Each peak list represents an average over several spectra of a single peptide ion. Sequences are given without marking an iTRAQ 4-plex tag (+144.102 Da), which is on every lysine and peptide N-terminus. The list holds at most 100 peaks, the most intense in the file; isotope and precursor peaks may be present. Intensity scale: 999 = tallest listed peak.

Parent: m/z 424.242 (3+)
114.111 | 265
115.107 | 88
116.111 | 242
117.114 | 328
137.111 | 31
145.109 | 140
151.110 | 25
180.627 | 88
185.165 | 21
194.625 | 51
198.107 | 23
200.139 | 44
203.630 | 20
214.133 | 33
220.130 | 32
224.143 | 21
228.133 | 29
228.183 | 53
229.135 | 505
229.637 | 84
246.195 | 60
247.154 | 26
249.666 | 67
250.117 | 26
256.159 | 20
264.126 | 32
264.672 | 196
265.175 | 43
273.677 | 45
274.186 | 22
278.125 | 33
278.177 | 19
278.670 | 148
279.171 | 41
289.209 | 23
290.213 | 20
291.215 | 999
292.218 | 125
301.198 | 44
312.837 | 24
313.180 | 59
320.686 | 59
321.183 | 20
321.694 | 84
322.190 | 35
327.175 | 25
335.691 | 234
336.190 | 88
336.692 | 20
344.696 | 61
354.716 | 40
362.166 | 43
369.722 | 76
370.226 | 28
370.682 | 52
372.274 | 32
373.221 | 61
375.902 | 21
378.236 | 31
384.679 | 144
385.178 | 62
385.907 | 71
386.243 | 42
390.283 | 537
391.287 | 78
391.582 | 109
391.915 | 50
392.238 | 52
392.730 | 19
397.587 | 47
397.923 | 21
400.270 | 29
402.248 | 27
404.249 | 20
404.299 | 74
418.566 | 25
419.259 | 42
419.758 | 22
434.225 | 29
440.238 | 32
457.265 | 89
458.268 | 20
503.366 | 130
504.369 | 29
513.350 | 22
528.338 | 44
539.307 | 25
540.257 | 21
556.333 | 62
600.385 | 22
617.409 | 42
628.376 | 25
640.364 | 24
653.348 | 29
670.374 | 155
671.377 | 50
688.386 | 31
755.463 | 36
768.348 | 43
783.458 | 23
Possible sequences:
  RSS[Phospho]VNLVK 0.85
  RS[Phospho]SVNLVK 0.10
Molecular formula: C46[13C]6H96N15[15N]2O17P
Explained peaks (first sequence): 114.11 reporter ion, 115.11 reporter ion, 116.11 reporter ion, 117.11 reporter ion, 145.11 intact tag, 151.11 b1^2, 194.63 b2^2, 200.14 internal-NL-CO, 228.13 internal-NL, 229.14 b3-H3PO4^2, 229.64 b3-H3PO4^2 M+1, 274.19 y1-NH3, 278.13 b3^2, 278.67 b4-H3PO4^2, 279.17 b4-H3PO4^2 M+1, 291.22 y1, 292.22 y1 M+1, 335.69 b5-H3PO4^2, 336.19 b5-H3PO4^2 M+1, 336.69 b5-H3PO4^2 M+2, 372.27 y2-H2O, 384.68 b5^2, 385.18 b5^2 M+1, 390.28 y2, 391.29 y2 M+1, 391.58 precursor-H3PO4^3, 391.92 precursor-H3PO4^3 M+1, 392.24 b6-H3PO4^2, 418.57 precursor-NH3^3, 457.27 b3-H3PO4, 458.27 b3-H3PO4 M+1, 503.37 y3, 504.37 y3 M+1, 556.33 b4-H3PO4, 600.39 y4-NH3, 617.41 y4, 670.37 b5-H3PO4, 671.38 b5-H3PO4 M+1, 768.35 b5, 783.46 b6-H3PO4

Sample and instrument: The sample was obtained from Mus musculus. Fragmentation | HCD.